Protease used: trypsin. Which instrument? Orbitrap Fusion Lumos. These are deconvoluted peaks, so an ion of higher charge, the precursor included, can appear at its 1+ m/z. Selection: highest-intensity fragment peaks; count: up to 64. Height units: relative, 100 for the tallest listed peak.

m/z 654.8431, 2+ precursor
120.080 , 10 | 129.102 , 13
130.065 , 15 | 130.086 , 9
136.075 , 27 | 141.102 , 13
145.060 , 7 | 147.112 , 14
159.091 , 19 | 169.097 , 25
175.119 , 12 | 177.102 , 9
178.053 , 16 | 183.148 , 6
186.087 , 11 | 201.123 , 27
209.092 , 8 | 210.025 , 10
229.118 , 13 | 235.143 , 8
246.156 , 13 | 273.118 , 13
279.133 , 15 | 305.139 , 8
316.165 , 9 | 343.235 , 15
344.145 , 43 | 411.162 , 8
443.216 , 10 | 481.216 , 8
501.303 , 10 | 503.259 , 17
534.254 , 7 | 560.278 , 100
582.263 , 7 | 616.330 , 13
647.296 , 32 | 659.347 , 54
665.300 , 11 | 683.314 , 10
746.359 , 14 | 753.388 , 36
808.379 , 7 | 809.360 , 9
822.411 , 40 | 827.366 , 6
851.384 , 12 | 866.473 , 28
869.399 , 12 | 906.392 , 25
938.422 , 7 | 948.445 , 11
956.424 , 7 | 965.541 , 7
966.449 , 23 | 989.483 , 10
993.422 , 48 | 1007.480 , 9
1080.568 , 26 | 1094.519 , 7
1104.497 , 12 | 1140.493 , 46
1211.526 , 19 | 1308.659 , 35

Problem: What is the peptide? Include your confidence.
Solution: DLDVLHDSAPVK - 0.99

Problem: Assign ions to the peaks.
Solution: 129.10 -> y1-H2O+; 130.09 -> y1-NH3+; 147.11 -> y1+; 201.12 -> a2+; 229.12 -> b2+; 343.24 -> y3+; 344.15 -> b3+; 411.16 -> internal HDSA; 443.22 -> b4+; 501.30 -> y5+; 616.33 -> y6+; 753.39 -> y7+; 808.38 -> b7+; 866.47 -> y8+; 948.45 -> b9-H2O+; 965.54 -> y9+; 966.45 -> b9+; 1080.57 -> y10+

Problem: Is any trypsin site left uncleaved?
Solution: There are none.